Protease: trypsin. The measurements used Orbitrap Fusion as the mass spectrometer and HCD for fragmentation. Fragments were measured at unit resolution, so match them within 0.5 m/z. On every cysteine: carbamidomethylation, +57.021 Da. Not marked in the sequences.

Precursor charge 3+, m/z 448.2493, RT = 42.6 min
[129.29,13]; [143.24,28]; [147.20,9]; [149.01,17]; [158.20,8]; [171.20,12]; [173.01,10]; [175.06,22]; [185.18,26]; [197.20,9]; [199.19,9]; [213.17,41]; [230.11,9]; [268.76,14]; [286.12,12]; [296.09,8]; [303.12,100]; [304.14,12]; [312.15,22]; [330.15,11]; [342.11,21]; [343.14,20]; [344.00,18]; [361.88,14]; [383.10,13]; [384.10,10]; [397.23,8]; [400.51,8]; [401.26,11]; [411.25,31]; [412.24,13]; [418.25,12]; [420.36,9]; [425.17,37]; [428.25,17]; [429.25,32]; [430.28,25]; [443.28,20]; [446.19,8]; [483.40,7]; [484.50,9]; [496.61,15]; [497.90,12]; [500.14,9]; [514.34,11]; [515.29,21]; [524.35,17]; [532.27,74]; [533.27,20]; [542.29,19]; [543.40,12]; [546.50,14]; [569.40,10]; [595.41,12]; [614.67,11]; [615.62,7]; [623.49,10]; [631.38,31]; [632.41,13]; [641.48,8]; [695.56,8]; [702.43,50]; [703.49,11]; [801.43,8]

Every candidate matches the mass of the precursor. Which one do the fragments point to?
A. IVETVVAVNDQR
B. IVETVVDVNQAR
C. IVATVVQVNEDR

Candidate A, IVETVVAVNDQR. Matched b and y ion counts: 14 for A, 10 for B and 7 for C.

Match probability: 0.99
Fragment annotation: y1 = 175.06, y2 = 303.12, y3 = 418.25, y4 = 532.27, y5 = 631.38, y6 = 702.43, y7 = 801.43, b2 = 213.17, b3 = 342.11, b4 = 443.28, b5 = 542.29, b6 = 641.48, y1-NH3 = 158.20, y2-NH3 = 286.12, b4-H2O = 425.17, b5-H2O = 524.35, b8-H2O^2+ = 397.23, a2 = 185.18, y7^2+ or y3-NH3 = 401.26, y4-H2O or a5 = 514.34, y4 13C = 533.27, y5 13C = 632.41, y6 13C = 703.49